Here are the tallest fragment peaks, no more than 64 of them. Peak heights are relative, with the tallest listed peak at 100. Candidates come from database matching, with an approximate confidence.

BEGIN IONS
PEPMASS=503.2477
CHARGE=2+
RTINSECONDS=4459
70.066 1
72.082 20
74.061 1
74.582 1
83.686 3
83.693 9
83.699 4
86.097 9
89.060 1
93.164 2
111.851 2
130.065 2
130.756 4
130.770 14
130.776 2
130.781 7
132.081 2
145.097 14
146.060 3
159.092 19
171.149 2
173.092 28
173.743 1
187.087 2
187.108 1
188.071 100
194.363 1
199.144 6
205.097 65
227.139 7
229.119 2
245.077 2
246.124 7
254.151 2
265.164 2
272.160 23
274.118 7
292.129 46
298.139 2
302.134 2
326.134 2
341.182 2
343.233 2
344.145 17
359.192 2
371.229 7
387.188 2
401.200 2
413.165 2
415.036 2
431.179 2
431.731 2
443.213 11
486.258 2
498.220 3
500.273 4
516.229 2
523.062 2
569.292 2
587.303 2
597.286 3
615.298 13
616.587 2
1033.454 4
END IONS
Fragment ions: 205.10 y1; 292.13 y2; 173.09 b2; 272.16 b3; 371.23 b4; 500.27 b5; 615.30 b6; 187.09 y1-H2O; 274.12 y2-H2O; 254.15 b3-H2O; 597.29 b6-H2O; 74.06 a1; 145.10 a2; 343.23 a4; 587.30 a6; 171.15 internal VV-CO; 187.11 internal VS; 199.14 internal VV; 229.12 internal VE; 245.08 internal ED; 302.13 internal DVS; 326.13 internal VED-H2O; 344.15 internal VED; 431.18 internal EDVS; 443.21 internal VVED; 72.08 V immonium; 159.09 W immonium
Rank 1: TAVVEDVSW (prob. 0.99)
Calculated mass: 1004.4815 Da | Mass error: -0.6 ppm | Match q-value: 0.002 | Species: Homo sapiens | Residues whose order the peaks leave open: T1-A2

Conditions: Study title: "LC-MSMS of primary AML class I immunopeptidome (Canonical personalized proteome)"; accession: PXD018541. Species sampled: Homo sapiens. Sample conditions: material: leukemic blasts; clinical group: acute myeloid leukemia; extract: MHC class I peptides. Measurement was carried out with no protease digestion. Run on Q Exactive HF.